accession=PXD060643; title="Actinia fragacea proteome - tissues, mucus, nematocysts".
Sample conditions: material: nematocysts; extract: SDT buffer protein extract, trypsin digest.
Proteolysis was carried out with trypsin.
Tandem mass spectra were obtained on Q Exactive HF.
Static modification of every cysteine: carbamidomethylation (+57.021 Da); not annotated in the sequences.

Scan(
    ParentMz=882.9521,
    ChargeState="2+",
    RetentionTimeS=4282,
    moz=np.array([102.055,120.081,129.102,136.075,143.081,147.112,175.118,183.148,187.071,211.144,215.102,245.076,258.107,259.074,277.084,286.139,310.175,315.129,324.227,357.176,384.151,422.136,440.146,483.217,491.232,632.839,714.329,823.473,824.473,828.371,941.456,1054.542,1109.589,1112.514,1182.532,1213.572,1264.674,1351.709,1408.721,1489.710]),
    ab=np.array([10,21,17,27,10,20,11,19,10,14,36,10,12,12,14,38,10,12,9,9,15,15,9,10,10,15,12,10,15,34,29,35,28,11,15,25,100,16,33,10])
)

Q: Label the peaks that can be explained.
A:
y1 +K	147.112
y2 +Y	310.175
y5 +CLM	714.329
y6 +N	828.371
y7 +L	941.456
y8 +L	1054.542
y10 +PI	1264.674
y10^2	632.839
y11 +S	1351.709
y12 +G	1408.721
b2 +VD	215.102
b3 +A	286.139
b4 +A	357.176
y1-H2O	129.102
b6-H2O	483.217
int AA	143.081
int PI-CO	183.148
int DA	187.071
int PI	211.144
int DAA	258.107
int DAAG	315.129
int PIL	324.227
immonium Y	136.075

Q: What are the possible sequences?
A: VDAAGSPILLNCLMYK (99%)

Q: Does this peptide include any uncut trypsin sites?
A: No missed cleavages.